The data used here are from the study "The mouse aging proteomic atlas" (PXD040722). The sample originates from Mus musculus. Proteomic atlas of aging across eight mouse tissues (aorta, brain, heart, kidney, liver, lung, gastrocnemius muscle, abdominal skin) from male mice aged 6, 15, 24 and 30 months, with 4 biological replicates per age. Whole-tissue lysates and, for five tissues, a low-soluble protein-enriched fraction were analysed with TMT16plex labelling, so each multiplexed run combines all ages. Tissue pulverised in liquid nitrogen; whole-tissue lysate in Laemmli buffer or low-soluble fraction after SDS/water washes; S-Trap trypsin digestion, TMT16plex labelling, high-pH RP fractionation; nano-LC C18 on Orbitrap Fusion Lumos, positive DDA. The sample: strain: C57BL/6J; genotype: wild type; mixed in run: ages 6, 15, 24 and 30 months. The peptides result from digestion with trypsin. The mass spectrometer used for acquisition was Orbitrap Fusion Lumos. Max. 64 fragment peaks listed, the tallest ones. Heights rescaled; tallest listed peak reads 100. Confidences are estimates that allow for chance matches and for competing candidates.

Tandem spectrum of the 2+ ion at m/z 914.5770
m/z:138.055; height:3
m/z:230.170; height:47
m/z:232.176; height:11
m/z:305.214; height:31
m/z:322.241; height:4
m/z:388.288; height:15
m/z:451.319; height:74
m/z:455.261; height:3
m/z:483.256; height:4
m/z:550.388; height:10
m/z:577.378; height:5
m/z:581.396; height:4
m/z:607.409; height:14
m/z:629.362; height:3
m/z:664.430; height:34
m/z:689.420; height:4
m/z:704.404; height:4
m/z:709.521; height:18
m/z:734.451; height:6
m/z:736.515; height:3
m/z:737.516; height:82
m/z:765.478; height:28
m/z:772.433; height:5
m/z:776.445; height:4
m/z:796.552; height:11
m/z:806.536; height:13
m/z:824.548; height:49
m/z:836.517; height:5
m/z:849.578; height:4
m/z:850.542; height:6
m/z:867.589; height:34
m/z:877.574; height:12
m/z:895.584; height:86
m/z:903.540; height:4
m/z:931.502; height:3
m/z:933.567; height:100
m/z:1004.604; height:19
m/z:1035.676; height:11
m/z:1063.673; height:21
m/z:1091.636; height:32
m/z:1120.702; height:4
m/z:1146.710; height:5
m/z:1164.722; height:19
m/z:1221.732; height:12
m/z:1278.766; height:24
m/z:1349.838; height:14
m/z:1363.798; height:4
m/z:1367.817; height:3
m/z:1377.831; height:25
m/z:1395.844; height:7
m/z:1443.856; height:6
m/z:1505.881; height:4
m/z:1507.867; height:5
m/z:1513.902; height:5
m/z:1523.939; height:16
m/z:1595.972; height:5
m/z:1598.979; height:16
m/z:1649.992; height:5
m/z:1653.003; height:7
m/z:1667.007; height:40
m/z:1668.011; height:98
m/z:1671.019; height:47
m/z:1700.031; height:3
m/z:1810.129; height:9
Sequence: (+304.21)-K(+304.21)SAPATGGVK(+304.21) (almost certain, 99%)
Chemical formula: C63[13C]21H145N15[15N]6O22
Calculated monoisotopic mass: 1827.1400 Da
Error: -0.3 ppm
Neutral mass: 1827.139 Da
Ions assigned:
305.214: tag ion
451.319: y(1)
483.256: int. PATGGV
550.388: y(2)
607.409: y(3)
664.430: y(4)
689.420: b(9) 2+
709.521: a(1)
737.516: b(1)
765.478: y(5)
796.552: a(2)
806.536: b(2)-H2O
824.548: b(2)
836.517: y(6)
867.589: a(3)
877.574: b(3)-H2O
895.584: b(3)
933.567: y(7)
1004.604: y(8)
1035.676: a(5)
1063.673: b(5)
1091.636: y(9)
1146.710: b(6)-H2O
1164.722: b(6)
1221.732: b(7)
1278.766: b(8)
1349.838: a(9)
1377.831: b(9)